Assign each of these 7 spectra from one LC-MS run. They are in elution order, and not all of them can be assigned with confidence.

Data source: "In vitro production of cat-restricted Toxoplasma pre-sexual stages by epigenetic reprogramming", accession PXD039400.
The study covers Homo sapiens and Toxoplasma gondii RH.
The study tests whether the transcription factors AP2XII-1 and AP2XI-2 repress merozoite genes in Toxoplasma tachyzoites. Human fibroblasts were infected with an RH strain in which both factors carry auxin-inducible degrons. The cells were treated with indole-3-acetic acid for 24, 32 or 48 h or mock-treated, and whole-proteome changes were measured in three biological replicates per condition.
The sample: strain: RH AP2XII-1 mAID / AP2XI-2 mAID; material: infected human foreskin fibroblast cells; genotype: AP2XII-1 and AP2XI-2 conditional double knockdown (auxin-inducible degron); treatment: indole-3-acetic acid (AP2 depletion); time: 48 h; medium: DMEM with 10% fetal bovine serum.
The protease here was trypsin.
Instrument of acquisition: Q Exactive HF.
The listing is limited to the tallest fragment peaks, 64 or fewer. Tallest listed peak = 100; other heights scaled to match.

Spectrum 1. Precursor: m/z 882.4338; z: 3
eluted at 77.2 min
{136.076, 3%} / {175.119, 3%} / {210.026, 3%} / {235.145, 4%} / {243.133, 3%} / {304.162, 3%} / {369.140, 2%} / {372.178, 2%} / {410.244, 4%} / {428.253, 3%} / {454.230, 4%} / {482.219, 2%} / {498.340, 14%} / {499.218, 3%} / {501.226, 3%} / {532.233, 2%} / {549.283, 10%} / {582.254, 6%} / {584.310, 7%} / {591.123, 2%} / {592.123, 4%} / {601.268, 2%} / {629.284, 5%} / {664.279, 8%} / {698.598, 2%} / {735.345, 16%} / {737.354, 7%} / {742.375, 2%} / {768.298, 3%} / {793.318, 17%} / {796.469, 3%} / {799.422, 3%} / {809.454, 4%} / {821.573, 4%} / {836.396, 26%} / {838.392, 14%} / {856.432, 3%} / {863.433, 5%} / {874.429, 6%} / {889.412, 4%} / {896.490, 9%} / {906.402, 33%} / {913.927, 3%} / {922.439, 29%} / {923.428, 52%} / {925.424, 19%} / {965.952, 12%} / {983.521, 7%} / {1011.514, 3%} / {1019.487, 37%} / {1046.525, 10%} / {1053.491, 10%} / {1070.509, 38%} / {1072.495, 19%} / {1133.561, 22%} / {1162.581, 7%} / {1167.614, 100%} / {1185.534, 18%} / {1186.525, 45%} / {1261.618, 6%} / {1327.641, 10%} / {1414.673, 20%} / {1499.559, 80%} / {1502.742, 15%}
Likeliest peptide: LLNSLSSSPASSSSC[+57.0215]PSSSSSHPLLR (prob. 90%)
Calculated mass: 2644.2763 Da | Cleavages seen: 12 of 25 | Precursor neutral mass: 2644.280 Da
Fragment assignments: 1167.614 y11; 922.439 y18 2+; 1414.673 y13; 498.340 y4; 838.392 y16 2+; 965.952 y19 2+; 1327.641 y12; 896.490 y8; 983.521 y9; 584.310 y11 2+; 410.244 b4-H2O; 809.454 y7; 913.927 y18-NH3 2+; 175.119 y1; 428.253 b4
Likely also present: LEEEQIILEDQNC[+57.0215]K [z=2] - 243.133 b2; 372.178 b3; 793.318 y6; 906.402 y7; 1019.487 y8

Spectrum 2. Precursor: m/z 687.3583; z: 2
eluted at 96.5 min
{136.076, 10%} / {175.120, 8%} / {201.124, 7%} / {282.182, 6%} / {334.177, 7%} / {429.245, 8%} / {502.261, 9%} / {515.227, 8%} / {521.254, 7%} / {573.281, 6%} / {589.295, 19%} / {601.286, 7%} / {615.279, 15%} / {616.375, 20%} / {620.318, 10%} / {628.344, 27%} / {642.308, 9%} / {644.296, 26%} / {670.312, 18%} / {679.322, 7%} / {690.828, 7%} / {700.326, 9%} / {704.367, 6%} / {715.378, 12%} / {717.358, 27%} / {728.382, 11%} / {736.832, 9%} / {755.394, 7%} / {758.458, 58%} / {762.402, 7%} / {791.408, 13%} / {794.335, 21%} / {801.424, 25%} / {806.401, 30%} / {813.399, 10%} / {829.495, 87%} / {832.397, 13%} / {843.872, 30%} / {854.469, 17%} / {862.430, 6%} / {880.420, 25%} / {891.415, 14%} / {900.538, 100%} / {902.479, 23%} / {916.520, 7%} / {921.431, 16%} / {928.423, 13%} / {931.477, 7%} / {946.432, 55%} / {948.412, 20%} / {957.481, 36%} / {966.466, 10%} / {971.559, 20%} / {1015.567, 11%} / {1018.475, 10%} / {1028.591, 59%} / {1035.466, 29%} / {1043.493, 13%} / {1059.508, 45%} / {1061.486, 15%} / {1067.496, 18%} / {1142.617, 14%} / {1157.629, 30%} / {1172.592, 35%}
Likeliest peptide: SEEGAAAAAAALVSR (prob. 99%)
Calculated mass: 1372.6947 Da | Cleavages seen: 8 of 14 | Precursor neutral mass: 1372.702 Da
Fragment assignments: 900.538 y10; 829.495 y9; 1028.591 y12; 758.458 y8; 1157.629 y13; 971.559 y11; 616.375 y6; 175.120 y1

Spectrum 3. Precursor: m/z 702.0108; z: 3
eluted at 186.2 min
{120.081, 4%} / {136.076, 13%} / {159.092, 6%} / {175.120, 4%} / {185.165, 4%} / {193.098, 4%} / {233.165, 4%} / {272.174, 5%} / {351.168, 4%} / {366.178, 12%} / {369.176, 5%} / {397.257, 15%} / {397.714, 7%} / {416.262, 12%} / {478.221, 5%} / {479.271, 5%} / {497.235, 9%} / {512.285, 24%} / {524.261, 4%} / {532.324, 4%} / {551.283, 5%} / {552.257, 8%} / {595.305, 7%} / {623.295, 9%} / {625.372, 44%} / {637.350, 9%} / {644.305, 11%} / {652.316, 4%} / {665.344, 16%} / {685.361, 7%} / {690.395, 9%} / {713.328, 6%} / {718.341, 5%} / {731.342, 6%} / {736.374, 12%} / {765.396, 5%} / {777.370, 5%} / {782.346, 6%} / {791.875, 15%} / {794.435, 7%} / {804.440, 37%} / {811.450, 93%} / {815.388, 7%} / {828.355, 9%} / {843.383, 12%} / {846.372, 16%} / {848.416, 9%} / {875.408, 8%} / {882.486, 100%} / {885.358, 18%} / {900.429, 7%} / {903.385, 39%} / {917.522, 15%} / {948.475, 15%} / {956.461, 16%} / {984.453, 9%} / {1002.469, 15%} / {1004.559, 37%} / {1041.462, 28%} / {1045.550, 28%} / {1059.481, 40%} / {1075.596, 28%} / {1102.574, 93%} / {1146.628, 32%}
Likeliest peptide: [-17.0265]-QKEQFSDGVGYAWIDHLK (prob. 99%)
Calculated mass: 2103.0062 Da | Cleavages seen: 13 of 17 | Precursor neutral mass: 2103.011 Da
Fragment assignments: 882.486 y7; 1102.574 y9; 811.450 y6; 625.372 y5; 1059.481 b10; 903.385 b8; 1045.550 y8; 1041.462 b10-H2O; 512.285 y4; 846.372 b7; 397.257 y3; 1002.469 b9; 136.076 Imm-Y; 366.178 b6 2+; 644.305 b5; 828.355 b7-H2O; 497.235 b4; 984.453 b9-H2O; 552.257 internal-WIDH; 794.435 y6-NH3; 397.714 y6-NH3 2+; 713.328 b6-H2O; 731.342 b6; 159.092 Imm-W; 369.176 b3; 351.168 b3-H2O; 120.081 Imm-F

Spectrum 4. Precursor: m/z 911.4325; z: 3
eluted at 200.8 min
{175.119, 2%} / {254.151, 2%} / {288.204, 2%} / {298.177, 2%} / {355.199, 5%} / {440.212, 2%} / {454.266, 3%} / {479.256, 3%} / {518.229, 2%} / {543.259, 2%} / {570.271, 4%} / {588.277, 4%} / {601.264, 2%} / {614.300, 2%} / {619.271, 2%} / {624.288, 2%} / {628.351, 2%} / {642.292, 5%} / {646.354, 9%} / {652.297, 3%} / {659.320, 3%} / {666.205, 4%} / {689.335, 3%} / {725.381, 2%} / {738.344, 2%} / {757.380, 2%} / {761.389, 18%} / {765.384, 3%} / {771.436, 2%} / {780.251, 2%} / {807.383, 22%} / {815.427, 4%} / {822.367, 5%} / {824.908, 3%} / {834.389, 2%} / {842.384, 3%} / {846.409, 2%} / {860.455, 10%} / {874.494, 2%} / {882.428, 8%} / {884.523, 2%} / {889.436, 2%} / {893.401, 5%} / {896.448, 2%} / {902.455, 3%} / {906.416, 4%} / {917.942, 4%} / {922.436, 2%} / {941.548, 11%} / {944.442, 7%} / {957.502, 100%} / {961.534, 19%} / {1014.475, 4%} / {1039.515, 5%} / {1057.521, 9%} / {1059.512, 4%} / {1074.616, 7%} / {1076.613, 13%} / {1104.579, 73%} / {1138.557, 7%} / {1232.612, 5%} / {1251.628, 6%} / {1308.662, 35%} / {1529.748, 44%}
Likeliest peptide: ATVANMAPEYGATM[+15.9949]GFFPVDEQTLR (prob. 90%)
Calculated mass: 2731.2622 Da | Cleavages seen: 10 of 24 | Precursor neutral mass: 2731.276 Da
Fragment assignments: 957.502 y8; 1104.579 y9; 1308.662 y11; 761.389 y6; 860.455 y7; 646.354 y5; 642.292 b7-NH3; 588.277 b6; 570.271 b6-H2O; 479.256 y8 2+; 659.320 b7; 440.212 b5-NH3; 518.229 internal-PEYGA; 175.119 y1; 834.389 y15-NH3 2+; 254.151 b3-H2O; 288.204 y2; 619.271 internal-PEYGAT
Likely also present: LRDSVTVLGYPTGGDQLSITEGIVSR [z=3] - 771.436 b7; 884.523 b8; 941.548 b9; 961.534 y9; 1074.616 y10

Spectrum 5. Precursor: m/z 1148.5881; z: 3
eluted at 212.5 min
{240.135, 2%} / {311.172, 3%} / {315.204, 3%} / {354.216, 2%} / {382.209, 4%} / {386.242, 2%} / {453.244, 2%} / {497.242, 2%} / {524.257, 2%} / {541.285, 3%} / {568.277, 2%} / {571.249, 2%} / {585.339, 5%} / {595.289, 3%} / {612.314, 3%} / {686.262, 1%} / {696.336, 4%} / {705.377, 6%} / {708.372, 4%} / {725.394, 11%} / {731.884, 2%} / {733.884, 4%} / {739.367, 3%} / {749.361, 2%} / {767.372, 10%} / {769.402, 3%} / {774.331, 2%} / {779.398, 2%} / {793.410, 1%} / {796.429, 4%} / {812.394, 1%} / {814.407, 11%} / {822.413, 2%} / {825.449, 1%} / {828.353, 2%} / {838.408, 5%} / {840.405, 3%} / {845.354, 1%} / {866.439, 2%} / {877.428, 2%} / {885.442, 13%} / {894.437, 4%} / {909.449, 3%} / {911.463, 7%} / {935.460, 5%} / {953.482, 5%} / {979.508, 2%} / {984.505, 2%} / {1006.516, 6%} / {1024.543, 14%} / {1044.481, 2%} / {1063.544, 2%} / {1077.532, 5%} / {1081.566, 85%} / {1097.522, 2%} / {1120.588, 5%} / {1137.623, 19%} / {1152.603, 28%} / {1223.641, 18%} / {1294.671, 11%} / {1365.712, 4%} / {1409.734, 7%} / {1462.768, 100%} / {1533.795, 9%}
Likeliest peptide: ALQGQNIADLISNAGAC[+57.0215]AAAAPAAAAPVAGGDAGAAPAK (prob. 99%)
Calculated mass: 3442.7263 Da | Cleavages seen: 20 of 38 | Precursor neutral mass: 3442.742 Da
Fragment assignments: 1462.768 y18; 1081.566 y13; 1152.603 y14; 1137.623 b11; 1223.641 y15; 1024.543 b10; 885.442 y11; 814.407 y10; 1294.671 y16; 725.394 b7; 1533.795 y19; 911.463 b9; 1409.734 b14; 1006.516 b10-H2O; 585.339 y7; 1120.588 b11-NH3; 796.429 b8; 708.372 b7-NH3; 1365.712 y17; 382.209 internal-PAAAA; 894.437 b9-NH3; 612.314 b6; 311.172 internal-AAAP; 739.367 y9-H2O; 541.285 y13 2+; 315.204 y3; 595.289 b6-NH3; 731.884 y18 2+; 779.398 b8-NH3; 1063.544 y13-H2O; 240.135 internal-AAP; 984.505 y12; 386.242 y4

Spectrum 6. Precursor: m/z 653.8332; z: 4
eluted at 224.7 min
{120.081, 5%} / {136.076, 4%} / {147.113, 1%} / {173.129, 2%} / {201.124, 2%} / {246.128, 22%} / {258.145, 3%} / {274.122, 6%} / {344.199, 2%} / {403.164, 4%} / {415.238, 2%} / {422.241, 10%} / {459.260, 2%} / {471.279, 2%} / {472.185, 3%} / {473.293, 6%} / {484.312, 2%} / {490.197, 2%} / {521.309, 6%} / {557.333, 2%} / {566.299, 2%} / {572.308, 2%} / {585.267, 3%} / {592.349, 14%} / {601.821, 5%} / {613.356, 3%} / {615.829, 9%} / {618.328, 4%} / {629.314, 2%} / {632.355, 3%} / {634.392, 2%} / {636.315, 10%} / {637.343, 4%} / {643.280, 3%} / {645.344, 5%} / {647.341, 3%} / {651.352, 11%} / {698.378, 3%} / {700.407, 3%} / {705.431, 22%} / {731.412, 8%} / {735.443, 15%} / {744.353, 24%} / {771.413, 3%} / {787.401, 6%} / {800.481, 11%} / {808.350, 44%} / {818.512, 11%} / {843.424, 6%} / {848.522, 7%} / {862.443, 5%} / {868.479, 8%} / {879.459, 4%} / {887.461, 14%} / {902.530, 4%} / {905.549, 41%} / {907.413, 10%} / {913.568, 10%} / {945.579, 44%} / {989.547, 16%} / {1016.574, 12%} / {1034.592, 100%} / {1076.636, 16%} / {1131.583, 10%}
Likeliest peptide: VGYNPEKVPFVAISGFVGDNM[+15.9949]VEK (prob. 90%)
Calculated mass: 2611.2992 Da | Cleavages seen: 7 of 23 | Precursor neutral mass: 2611.304 Da
Fragment assignments: 808.350 y7; 744.353 y7-CH4SO; 887.461 b8; 651.352 b12 2+; 1131.583 b10; 907.413 y8; 615.829 b11 2+; 843.424 y8-CH4SO; 120.081 Imm-F; 136.076 Imm-Y; 771.413 b15-NH3 2+; 643.280 b6-NH3; 258.145 y2-H2O; 572.308 y5-CH4SO; 566.299 b10 2+; 147.113 y1
Likely also present: C[+57.0215]IESLIAVFQK [z=2] - 274.122 b2; 403.164 b3; 422.241 y3; 490.197 b4; 521.309 y4; 592.349 y5; 705.431 y6; 787.401 b7; 818.512 y7; 905.549 y8; 1034.592 y9

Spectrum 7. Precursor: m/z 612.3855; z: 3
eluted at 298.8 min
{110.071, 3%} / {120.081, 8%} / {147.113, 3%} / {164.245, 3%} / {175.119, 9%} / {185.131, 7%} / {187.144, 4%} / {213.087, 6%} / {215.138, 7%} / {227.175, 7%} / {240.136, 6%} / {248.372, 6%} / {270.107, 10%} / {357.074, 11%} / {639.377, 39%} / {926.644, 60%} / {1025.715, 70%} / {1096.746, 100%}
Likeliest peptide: GSIVGPDLAVLNLVLVKK (prob. 60%)
Precursor neutral mass: 1834.135 Da
Fragment assignments: 1096.746 y10; 1025.715 y9; 926.644 y8; 270.107 internal-GPD; 240.136 b3-H2O; 213.087 internal-PD; 147.113 y1